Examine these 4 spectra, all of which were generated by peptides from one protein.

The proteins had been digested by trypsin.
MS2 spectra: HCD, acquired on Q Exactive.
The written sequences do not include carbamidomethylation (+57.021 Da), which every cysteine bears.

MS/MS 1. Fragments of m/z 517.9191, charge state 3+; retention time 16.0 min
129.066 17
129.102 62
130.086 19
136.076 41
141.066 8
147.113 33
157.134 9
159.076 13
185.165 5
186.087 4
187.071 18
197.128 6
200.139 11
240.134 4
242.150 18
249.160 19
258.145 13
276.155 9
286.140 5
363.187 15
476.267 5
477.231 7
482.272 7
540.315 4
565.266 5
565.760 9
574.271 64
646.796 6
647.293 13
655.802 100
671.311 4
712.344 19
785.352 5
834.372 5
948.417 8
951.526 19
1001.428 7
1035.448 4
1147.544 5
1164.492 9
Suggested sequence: GAIYDGRDNLNSEK [99%]
Peak labels: {"147.113": "y1 +K", "276.155": "y2 +E", "363.187": "y3 +S", "477.231": "y4 +N", "1147.544": "y10", "574.271": "y10 2+", "655.802": "y11 2+ +Y", "712.344": "y12 2+ +I", "129.066": "b2 +GA", "242.150": "b3 +I", "129.102": "y1-H2O", "130.086": "y1-NH3", "258.145": "y2-H2O", "565.266": "y10-H2O 2+", "565.760": "y10-NH3 2+", "646.796": "y11-H2O 2+", "647.293": "y11-NH3 2+", "136.076": "immonium Y"}

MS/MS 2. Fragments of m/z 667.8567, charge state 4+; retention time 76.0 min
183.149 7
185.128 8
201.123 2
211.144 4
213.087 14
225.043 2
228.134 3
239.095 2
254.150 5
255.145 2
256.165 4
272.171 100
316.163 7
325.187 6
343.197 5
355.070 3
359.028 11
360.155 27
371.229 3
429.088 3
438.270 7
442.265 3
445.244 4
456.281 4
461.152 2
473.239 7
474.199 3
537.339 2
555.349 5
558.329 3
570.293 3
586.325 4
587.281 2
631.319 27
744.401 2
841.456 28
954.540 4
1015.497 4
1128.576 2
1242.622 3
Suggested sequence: AIASLVSDEELNPDFILPLPFDPR [99%]
Peak labels: {"272.171": "y2 +PR", "631.319": "y5 +PFD", "316.163": "y5 2+", "744.401": "y6 +L", "841.456": "y7 +P", "954.540": "y8 +L", "185.128": "b2 +AI", "256.165": "b3 +A", "343.197": "b4 +S", "456.281": "b5 +L", "555.349": "b6 +V", "1015.497": "b10", "1128.576": "b11 +L", "1242.622": "b12 +N", "255.145": "y2-NH3", "325.187": "b4-H2O", "438.270": "b5-H2O", "537.339": "b6-H2O", "183.149": "internal LP-CO", "201.123": "internal SL", "211.144": "internal LP", "213.087": "internal PD", "228.134": "internal LN", "360.155": "internal PDF", "371.229": "internal ASLV", "461.152": "internal SDEE", "473.239": "internal PDFI", "474.199": "internal NPDF", "570.293": "internal PLPFD", "586.325": "internal PDFIL"}

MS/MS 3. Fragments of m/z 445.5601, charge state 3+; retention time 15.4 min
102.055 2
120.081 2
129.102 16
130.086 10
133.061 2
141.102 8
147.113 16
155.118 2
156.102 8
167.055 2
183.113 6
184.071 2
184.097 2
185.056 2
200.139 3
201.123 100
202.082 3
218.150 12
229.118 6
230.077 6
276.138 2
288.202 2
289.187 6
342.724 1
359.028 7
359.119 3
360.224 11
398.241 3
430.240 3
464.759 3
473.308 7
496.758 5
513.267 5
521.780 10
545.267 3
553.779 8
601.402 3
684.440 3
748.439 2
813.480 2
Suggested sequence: DINDEM[Oxidation]KIAAAK [99%]
Peak labels: {"147.113": "y1 +K", "218.150": "y2 +A", "289.187": "y3 +A", "360.224": "y4 +A", "473.308": "y5 +I", "601.402": "y6 +K", "748.439": "y7 +M[Oxidation]", "496.758": "y9 2+ +DE", "553.779": "y10 2+ +N", "229.118": "b2 +DI", "129.102": "y1-H2O", "130.086": "y1-NH3", "200.139": "y2-H2O", "684.440": "y7-CH4SO", "813.480": "y8-CH4SO", "430.240": "y8-H2O 2+", "464.759": "y9-CH4SO 2+", "521.780": "y10-CH4SO 2+", "545.267": "y10-NH3 2+", "201.123": "a2", "202.082": "internal ND-CO", "230.077": "internal ND", "276.138": "internal M[Oxidation]K", "359.119": "internal NDE", "102.055": "immonium E"}

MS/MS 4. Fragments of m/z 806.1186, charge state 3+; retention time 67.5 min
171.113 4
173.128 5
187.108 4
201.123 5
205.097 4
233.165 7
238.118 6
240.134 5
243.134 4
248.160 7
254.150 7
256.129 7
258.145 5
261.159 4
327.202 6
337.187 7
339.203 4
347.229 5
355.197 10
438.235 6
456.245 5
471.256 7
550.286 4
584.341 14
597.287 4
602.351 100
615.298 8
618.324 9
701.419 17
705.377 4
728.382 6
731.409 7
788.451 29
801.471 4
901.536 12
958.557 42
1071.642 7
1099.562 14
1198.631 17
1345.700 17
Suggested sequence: GTLEDVIKGADVFIGLSVPGTVTK [99%]
Peak labels: {"248.160": "y2 +TK", "347.229": "y3 +V", "602.351": "y6 +PGT", "701.419": "y7 +V", "788.451": "y8 +S", "901.536": "y9 +L", "958.557": "y10 +G", "1071.642": "y11 +I", "615.298": "b6", "728.382": "b7 +I", "1099.562": "b11", "550.286": "b11 2+", "1198.631": "b12 +V", "1345.700": "b13 +F", "584.341": "y6-H2O", "254.150": "b3-H2O", "597.287": "b6-H2O", "171.113": "internal IG", "173.128": "internal LS-CO", "187.108": "internal SV", "201.123": "internal LS", "233.165": "internal FI-CO", "238.118": "internal PGT-H2O", "240.134": "internal GLS-H2O", "243.134": "internal LE", "256.129": "internal PGT", "258.145": "internal GLS", "261.159": "internal FI", "355.197": "internal VPGT", "456.245": "internal PGTVT"}

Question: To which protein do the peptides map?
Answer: Malic protein NAD-binding protein (Cthe_0344, A3DCA3, Acetivibrio thermocellus).

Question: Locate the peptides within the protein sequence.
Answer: GAIYDGRDNLNSEK (218-231), GTLEDVIKGADVFIGLSVPGTVTK (245-268), DINDEMKIAAAK (334-345), AIASLVSDEELNPDFILPLPFDPR (346-369).

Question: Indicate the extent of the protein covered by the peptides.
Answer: 19%, that is 74 of 390 residues.